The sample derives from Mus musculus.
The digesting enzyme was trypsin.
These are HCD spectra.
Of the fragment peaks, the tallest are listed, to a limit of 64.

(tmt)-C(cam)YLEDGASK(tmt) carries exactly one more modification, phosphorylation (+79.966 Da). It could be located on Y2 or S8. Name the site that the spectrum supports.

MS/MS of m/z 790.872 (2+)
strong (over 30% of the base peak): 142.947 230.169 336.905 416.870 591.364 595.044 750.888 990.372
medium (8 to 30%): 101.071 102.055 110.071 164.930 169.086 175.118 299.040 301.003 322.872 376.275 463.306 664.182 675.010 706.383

The site turns out to be Y2: (tmt)-C(cam)Y(ph)LEDGASK(tmt). y2 at 463.306, y4 at 591.364 and b5 at 990.372 can be matched with the modification on Y2, but not with it on S8.

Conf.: firm
What each peak is:
102.055: E immonium
230.169: tag ion
376.275: y1
463.306: y2
591.364: y4
990.372: b5